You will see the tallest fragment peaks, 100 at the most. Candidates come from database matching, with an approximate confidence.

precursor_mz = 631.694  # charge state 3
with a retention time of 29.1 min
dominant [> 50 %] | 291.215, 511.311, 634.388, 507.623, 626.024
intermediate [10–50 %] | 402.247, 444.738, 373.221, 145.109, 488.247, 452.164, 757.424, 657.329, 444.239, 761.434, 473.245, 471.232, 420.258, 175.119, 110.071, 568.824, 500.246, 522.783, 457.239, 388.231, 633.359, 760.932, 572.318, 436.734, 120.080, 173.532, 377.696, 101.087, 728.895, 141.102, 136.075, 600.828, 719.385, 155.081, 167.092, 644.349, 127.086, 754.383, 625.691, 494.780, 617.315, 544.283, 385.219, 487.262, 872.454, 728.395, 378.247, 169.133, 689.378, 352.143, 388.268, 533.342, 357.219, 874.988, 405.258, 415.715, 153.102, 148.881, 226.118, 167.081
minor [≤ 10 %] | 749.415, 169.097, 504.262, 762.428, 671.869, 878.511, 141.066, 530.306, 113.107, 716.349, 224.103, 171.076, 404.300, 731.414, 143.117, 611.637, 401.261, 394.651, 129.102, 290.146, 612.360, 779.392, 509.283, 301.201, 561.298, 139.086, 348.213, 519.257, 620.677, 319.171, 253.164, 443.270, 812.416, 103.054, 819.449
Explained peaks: 291.215 (y1); 511.311 (y6++); 634.388 (y4); 507.623 (y10+++); 626.024 (precursor-NH3+++); 402.247 (y2-H2O); 373.221 (b2); 145.109 (whole tag); 761.434 (y10++ isotope); 420.258 (y2); 568.824 (y7++); 500.246 (int DLRD); 760.932 (y10++); 436.734 (b6++); 728.895 (b10-NH3++); 625.691 (precursor-H2O+++); 385.219 (int DLR); 872.454 (b6); 533.342 (y3); 749.415 (y5); 671.869 (b9-H2O++)
Call: [+144.1021]-LDLRDDK[+144.1021]DTIEK[+144.1021]
Reliability: 0.99
Calculated monoisotopic mass: 1892.0580 Da
Matched intensity: 40%
Cleavages seen: 8 of 11
Neutral mass: 1892.060 Da
Order not fixed by the main ion series: L1-D2, L3-D5

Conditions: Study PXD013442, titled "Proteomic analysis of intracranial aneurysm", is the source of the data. Source species: Homo sapiens. The sample: material: brain vessel tissue; groups in itraq mix: control and three intracranial aneurysm subgroups (pooled). Digestion was done with trypsin. The measurements used LTQ Orbitrap as the mass spectrometer and HCD for fragmentation.